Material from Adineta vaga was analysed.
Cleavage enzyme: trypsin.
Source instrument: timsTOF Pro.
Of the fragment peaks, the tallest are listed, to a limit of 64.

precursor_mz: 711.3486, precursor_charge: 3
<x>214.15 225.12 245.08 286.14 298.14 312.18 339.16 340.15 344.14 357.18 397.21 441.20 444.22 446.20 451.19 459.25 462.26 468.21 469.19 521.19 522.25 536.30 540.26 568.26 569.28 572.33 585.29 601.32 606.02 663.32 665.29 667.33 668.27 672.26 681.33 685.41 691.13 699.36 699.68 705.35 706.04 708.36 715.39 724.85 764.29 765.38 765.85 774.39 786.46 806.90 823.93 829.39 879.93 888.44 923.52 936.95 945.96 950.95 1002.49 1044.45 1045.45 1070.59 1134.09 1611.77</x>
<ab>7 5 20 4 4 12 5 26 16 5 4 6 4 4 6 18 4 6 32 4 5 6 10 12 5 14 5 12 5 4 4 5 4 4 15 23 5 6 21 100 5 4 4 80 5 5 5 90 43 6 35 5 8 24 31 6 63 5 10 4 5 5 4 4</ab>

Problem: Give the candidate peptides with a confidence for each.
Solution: {"QIDEVVSC[Carbamidomethyl]MFHTILFHR": "very high, 99%"}

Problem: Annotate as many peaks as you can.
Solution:
214.15,a2
225.12,b2-NH3
245.08,int DE
312.18,y2
339.16,b3-H2O
340.15,b3-NH3
344.14,int DEV
357.18,b3
446.20,int VVSC[Carbamidomethyl]
459.25,y3
462.26,y7^2
468.21,b4-H2O
469.19,b4-NH3
568.26,b5-NH3
572.33,y4
585.29,b5
601.32,y9^2
665.29,b11-NH3^2
667.33,b6-NH3
681.33,y10^2
685.41,y5
705.35,precursor-H2O^3
724.85,y11^2
765.38,y12-H2O^2
774.39,y12^2
786.46,y6
823.93,y13^2
879.93,y14-NH3^2
888.44,y14^2
923.52,y7
936.95,y15-H2O^2
945.96,y15^2
1002.49,y16^2
1044.45,b9-H2O
1045.45,b9-NH3
1070.59,y8

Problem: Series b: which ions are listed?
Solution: b3 and b5.